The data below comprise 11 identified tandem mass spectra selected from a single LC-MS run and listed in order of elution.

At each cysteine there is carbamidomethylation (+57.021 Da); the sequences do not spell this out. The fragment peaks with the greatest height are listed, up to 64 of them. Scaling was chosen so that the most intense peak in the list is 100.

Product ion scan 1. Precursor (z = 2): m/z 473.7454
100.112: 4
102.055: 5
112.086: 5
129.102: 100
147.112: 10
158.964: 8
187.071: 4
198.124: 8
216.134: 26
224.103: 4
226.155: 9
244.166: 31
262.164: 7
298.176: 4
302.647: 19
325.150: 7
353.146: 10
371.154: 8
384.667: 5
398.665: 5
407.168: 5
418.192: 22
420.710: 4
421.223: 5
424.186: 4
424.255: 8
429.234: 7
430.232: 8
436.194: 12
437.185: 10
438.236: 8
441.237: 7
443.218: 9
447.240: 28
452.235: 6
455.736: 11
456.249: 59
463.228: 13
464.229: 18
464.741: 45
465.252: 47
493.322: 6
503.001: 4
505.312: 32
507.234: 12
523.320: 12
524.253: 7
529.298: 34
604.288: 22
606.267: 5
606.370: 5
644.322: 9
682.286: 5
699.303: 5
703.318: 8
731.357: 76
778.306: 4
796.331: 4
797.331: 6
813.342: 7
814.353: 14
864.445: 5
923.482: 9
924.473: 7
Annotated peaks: [(147.112, "y1"), (244.166, "y2"), (529.298, "y5"), (644.322, "y6"), (731.357, "y7"), (430.232, "y8++"), (216.134, "b2"), (418.192, "b4"), (703.318, "b7"), (129.102, "y1-H2O"), (226.155, "y2-H2O"), (421.223, "y8-H2O++"), (198.124, "b2-H2O"), (464.741, "precursor-H2O++")]
Best candidate: SKSDPSTPK - 99%
Precursor mass error: -0.5 ppm

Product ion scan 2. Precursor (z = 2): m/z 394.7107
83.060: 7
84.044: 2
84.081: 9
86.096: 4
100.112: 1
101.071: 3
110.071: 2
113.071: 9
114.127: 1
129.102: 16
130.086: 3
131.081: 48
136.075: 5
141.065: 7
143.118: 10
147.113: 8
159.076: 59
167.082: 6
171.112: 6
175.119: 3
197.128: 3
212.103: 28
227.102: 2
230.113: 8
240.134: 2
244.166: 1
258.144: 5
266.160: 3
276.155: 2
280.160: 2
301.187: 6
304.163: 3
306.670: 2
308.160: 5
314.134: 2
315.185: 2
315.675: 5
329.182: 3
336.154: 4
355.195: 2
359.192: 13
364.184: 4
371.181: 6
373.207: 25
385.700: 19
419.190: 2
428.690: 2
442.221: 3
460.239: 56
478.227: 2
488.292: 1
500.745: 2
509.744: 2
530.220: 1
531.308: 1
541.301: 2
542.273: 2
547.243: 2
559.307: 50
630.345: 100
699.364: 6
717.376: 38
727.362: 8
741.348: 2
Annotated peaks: [(147.113, "y1"), (276.155, "y2"), (373.207, "y3"), (460.239, "y4"), (559.307, "y5"), (280.160, "y5++"), (630.345, "y6"), (315.675, "y6++"), (717.376, "y7"), (359.192, "y7++"), (159.076, "b2"), (230.113, "b3"), (329.182, "b4"), (129.102, "y1-H2O"), (130.086, "y1-NH3"), (258.144, "y2-H2O"), (355.195, "y3-H2O"), (541.301, "y5-H2O"), (306.670, "y6-H2O++"), (699.364, "y7-H2O"), (141.065, "b2-H2O"), (212.103, "b3-H2O"), (131.081, "a2"), (301.187, "a4"), (143.118, "internal AV-CO"), (171.112, "internal AV"), (227.102, "internal PE"), (314.134, "internal SPE"), (84.044, "E-H2O immonium"), (84.081, "K-NH3 immonium")]
Best candidate: ASAVSPEK - 99%
Precursor mass error: -0.9 ppm

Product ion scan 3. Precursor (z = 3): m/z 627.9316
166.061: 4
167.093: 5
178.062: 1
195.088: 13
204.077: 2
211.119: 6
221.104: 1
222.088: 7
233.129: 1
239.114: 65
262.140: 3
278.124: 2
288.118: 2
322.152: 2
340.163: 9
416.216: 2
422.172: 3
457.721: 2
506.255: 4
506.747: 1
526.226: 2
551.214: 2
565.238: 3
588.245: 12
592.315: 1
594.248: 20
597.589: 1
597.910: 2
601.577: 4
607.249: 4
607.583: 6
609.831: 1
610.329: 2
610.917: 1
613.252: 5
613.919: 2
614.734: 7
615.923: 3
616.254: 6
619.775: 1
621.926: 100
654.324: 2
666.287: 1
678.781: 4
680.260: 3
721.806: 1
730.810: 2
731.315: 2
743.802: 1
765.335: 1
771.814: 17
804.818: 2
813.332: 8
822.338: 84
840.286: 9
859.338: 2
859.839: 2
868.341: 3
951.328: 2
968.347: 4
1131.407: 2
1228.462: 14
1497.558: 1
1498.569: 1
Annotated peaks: [(262.140, "y2"), (422.172, "y3"), (551.214, "y4"), (680.260, "y5"), (840.286, "y6"), (968.347, "y7"), (1131.407, "y8"), (1228.462, "y9"), (614.734, "y9++"), (678.781, "y10++"), (771.814, "y12++"), (822.338, "y13++"), (594.248, "y14+++"), (239.114, "b2"), (340.163, "b3"), (526.226, "b5"), (654.324, "b6"), (457.721, "b8++"), (666.287, "b11++"), (730.810, "b12++"), (868.341, "b14++"), (951.328, "y7-NH3"), (813.332, "y13-H2O++"), (221.104, "b2-H2O"), (322.152, "b3-H2O"), (721.806, "b12-H2O++"), (859.338, "b14-H2O++"), (211.119, "a2"), (621.926, "precursor-H2O+++"), (288.118, "internal TGE"), (416.216, "internal TGEK"), (731.315, "b12++ isotope"), (859.839, "b14-H2O++ isotope")]
Best candidate: THTGEKPYQCEECDK - 99%
Precursor mass error: +3.2 ppm

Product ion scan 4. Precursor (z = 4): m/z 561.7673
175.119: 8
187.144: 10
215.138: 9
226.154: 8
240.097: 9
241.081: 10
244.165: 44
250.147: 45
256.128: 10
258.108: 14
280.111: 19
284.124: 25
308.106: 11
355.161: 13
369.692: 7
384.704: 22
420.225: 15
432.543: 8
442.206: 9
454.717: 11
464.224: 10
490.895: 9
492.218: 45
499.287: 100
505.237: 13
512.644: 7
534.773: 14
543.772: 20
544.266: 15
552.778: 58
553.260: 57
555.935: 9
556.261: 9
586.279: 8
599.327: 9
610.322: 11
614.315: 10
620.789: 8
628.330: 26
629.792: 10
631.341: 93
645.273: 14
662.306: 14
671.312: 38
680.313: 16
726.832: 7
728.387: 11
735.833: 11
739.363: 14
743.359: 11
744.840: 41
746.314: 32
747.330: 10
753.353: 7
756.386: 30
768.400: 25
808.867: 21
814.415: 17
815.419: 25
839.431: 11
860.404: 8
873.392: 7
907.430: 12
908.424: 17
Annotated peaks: [(244.165, "y2"), (499.287, "y5"), (250.147, "y5++"), (628.330, "y6"), (756.386, "y7"), (645.273, "b5"), (746.314, "b6"), (586.279, "b10++"), (629.792, "b11++"), (680.313, "b12++"), (744.840, "b13++"), (808.867, "b14++"), (873.392, "b15++"), (226.154, "y2-H2O"), (610.322, "y6-H2O"), (739.363, "y7-NH3"), (369.692, "y7-H2O++"), (620.789, "b11-H2O++"), (671.312, "b12-H2O++"), (735.833, "b13-H2O++"), (256.128, "internal PSA"), (355.161, "internal QEP"), (614.315, "internal PKAEST")]
Best candidate: KEEEETPKAESTEQEPSAPK - 90%
Precursor mass error: -1.8 ppm

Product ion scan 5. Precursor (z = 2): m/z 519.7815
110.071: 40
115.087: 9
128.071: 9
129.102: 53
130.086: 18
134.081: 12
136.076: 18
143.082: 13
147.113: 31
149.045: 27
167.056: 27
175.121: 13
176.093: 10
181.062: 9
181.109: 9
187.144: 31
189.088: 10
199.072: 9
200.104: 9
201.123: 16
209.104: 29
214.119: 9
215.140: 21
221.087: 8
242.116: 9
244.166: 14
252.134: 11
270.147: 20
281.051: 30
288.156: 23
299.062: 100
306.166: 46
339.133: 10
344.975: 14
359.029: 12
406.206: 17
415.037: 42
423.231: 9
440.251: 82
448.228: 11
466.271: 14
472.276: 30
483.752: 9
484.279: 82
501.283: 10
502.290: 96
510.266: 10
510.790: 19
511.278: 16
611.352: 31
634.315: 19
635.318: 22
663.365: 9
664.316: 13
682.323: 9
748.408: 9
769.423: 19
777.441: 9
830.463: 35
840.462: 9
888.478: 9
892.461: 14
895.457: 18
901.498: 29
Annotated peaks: [(147.113, "y1"), (830.463, "y8"), (901.498, "y9"), (209.104, "b2"), (682.323, "b7"), (892.461, "b9"), (129.102, "y1-H2O"), (130.086, "y1-NH3"), (484.279, "y5-NH3"), (181.109, "a2"), (242.116, "internal GSP"), (110.071, "H immonium")]
Best candidate: HAELSGSPLK - 90%
Precursor mass error: -2.0 ppm

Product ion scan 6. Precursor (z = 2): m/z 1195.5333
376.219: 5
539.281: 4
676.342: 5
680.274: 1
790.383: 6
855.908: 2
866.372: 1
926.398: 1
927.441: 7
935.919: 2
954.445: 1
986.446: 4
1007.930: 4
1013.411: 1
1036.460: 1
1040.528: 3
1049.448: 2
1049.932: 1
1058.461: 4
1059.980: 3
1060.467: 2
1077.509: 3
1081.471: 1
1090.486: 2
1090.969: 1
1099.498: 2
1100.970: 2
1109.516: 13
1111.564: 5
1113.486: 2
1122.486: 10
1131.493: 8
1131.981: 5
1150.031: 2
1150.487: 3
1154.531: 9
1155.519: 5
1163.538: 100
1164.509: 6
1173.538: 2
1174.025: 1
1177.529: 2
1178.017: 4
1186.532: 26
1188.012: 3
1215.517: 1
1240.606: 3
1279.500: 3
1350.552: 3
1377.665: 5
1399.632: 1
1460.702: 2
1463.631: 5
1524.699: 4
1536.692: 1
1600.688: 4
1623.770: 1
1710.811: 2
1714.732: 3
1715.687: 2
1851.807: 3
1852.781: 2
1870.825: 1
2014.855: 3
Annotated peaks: [(376.219, "y3"), (539.281, "y4"), (676.342, "y5"), (790.383, "y6"), (927.441, "y7"), (1040.528, "y8"), (1111.564, "y9"), (1240.606, "y10"), (1377.665, "y11"), (1524.699, "y12"), (1623.770, "y13"), (1710.811, "y14"), (855.908, "y14++"), (1870.825, "y15"), (935.919, "y15++"), (986.446, "y16++"), (1059.980, "y17++"), (1109.516, "y18++"), (680.274, "b6"), (866.372, "b8"), (1013.411, "b9"), (1279.500, "b11"), (1350.552, "b12"), (1463.631, "b13"), (1600.688, "b14"), (1714.732, "b15"), (1851.807, "b16"), (926.398, "b16++"), (2014.855, "b17"), (1007.930, "b17++"), (1058.461, "b18++"), (1122.486, "b19++"), (1460.702, "y12-CH4SO"), (954.445, "y16-CH4SO++"), (1077.509, "y18-CH4SO++"), (1215.517, "b11-CH4SO"), (1399.632, "b13-CH4SO"), (1536.692, "b14-CH4SO"), (1049.448, "b18-H2O++"), (1049.932, "b18-NH3++"), (1113.486, "b19-H2O++"), (1163.538, "precursor-CH4SO++"), (1186.532, "precursor-H2O++")]
Best candidate: GDVFTCSVM[+15.9949]HEALHNHYTQK - 99%
Precursor mass error: -2.5 ppm

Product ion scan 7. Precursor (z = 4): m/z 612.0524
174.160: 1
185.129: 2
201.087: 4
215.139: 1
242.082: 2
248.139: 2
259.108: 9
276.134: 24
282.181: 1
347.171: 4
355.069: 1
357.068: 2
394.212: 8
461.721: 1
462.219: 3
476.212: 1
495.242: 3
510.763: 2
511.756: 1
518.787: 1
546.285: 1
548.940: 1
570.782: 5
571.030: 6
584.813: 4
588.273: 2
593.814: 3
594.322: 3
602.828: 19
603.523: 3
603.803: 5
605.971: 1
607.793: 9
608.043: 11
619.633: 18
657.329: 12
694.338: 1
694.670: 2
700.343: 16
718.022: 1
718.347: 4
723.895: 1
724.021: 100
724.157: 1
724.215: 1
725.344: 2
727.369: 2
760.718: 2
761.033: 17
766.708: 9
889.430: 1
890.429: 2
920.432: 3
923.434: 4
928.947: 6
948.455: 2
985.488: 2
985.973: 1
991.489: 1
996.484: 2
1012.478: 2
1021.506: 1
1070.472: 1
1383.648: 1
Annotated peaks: [(394.212, "y6++"), (495.242, "y8++"), (588.273, "y10++"), (548.940, "y14+++"), (928.947, "y16++"), (619.633, "y16+++"), (985.488, "y17++"), (657.329, "y17+++"), (700.343, "y18+++"), (724.021, "y19+++"), (766.708, "y20+++"), (276.134, "b2"), (347.171, "b3"), (476.212, "b4"), (920.432, "y16-NH3++"), (259.108, "b2-NH3"), (248.139, "a2"), (607.793, "precursor-NH3++++"), (185.129, "internal LA"), (201.087, "internal AE"), (608.043, "precursor-NH3++++ isotope")]
Best candidate: FQAEIPDRLAEGESDNRNQQK - 90%
Precursor mass error: +5.1 ppm

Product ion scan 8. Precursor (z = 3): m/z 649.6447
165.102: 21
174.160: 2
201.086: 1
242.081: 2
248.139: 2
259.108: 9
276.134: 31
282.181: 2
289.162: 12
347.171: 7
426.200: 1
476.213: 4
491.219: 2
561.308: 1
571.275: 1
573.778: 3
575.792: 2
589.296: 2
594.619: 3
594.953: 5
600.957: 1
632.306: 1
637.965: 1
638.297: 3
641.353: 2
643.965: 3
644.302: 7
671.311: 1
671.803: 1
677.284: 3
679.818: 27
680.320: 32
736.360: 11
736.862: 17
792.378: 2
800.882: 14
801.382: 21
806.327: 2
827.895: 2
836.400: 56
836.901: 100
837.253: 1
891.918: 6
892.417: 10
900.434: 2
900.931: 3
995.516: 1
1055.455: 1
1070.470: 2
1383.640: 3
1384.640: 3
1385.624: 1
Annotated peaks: [(289.162, "y2"), (491.219, "y4"), (677.284, "y6"), (806.327, "y7"), (573.778, "y10++"), (679.818, "y12++"), (736.360, "y13++"), (800.882, "y14++"), (836.400, "y15++"), (900.434, "y16++"), (276.134, "b2"), (347.171, "b3"), (476.213, "b4"), (589.296, "b5"), (801.382, "b7"), (671.311, "y12-NH3++"), (827.895, "y15-NH3++"), (891.918, "y16-NH3++"), (259.108, "b2-NH3"), (248.139, "a2"), (643.965, "precursor-NH3+++"), (201.086, "internal AE"), (680.320, "y12++ isotope"), (736.862, "y13++ isotope"), (836.901, "y15++ isotope"), (892.417, "y16-NH3++ isotope"), (900.931, "y16++ isotope")]
Best candidate: FQAEIPDRLAEGESDNR - 99%
Precursor mass error: -0.4 ppm

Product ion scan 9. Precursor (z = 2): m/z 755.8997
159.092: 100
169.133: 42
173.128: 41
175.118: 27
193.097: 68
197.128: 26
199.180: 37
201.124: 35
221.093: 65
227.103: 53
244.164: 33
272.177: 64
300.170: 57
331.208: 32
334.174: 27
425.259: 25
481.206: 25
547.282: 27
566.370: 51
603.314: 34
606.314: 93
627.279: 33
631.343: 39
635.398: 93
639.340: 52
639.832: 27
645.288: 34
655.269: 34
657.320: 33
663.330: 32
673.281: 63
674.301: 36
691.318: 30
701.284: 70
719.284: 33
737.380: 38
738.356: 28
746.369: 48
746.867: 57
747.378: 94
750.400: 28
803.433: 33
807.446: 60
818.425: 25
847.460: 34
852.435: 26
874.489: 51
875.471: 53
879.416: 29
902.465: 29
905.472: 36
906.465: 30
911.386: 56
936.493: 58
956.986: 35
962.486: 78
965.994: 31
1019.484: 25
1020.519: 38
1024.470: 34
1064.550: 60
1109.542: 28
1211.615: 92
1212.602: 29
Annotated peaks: [(175.118, "y1"), (425.259, "y3"), (635.398, "y5"), (807.446, "y7"), (936.493, "y8"), (1064.550, "y9"), (1211.615, "y10"), (606.314, "y10++"), (300.170, "b2"), (272.177, "a2"), (747.378, "precursor-NH3++"), (159.092, "W immonium")]
Best candidate: WLFQEGDPIHLR - 99%
Precursor mass error: +7.9 ppm

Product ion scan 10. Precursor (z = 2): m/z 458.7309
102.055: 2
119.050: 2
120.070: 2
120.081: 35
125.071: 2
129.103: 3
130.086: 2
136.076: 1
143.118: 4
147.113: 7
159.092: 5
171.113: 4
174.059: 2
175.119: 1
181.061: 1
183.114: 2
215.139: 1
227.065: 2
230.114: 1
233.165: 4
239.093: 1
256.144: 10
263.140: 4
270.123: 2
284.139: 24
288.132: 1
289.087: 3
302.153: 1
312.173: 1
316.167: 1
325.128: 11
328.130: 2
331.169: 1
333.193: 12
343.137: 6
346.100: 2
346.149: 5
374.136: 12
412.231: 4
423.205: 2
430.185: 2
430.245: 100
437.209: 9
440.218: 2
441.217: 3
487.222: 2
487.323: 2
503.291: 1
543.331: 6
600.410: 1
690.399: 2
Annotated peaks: [(147.113, "y1"), (333.193, "y2"), (430.245, "y3"), (543.331, "y4"), (690.399, "y5"), (227.065, "b2"), (374.136, "b3"), (487.222, "b4"), (129.103, "y1-H2O"), (130.086, "y1-NH3"), (316.167, "y2-NH3"), (256.144, "internal PW-CO"), (284.139, "internal PW"), (120.081, "F immonium"), (159.092, "W immonium")]
Best candidate: [-17.0265]-QDFLPWK - 99%
Precursor mass error: -2.0 ppm

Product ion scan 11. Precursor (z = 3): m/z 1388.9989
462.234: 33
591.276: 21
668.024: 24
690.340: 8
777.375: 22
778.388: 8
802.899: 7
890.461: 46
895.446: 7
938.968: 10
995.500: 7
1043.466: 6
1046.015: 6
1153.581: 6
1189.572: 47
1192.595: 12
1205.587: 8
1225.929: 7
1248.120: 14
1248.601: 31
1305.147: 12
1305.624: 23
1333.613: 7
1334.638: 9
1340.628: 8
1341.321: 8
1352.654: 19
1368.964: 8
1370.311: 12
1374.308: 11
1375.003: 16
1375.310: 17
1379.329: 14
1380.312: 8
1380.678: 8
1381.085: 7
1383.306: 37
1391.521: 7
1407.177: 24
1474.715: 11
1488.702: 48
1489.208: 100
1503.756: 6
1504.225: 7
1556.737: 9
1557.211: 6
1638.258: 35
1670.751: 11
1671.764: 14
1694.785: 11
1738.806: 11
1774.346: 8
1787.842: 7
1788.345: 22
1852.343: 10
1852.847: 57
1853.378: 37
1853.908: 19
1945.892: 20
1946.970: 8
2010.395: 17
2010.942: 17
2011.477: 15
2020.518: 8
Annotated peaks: [(462.234, "y3"), (591.276, "y4"), (690.340, "y5"), (777.375, "y6"), (890.461, "y7"), (1189.572, "y10"), (1352.654, "y11"), (1556.737, "y13"), (1670.751, "y14"), (895.446, "b16++"), (938.968, "b17++"), (995.500, "b18++"), (1046.015, "b19++"), (1248.120, "b22++"), (1305.147, "b23++"), (1407.177, "b25++"), (1488.702, "b26++"), (1638.258, "b29++"), (1694.785, "b30++"), (1787.842, "b32++"), (1852.343, "b33++"), (1334.638, "y11-H2O"), (1383.306, "precursor-NH3+++"), (1489.208, "b26++ isotope"), (1671.764, "y14 isotope"), (1788.345, "b32++ isotope")]
Best candidate: VYTMGPPREELSSRSVSLTCMINGFYPSDISVEWEK - 90%
Precursor mass error: +2.6 ppm

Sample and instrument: Derived from Mus musculus. Digested with trypsin. Instrument: Orbitrap Exploris 480, HCD.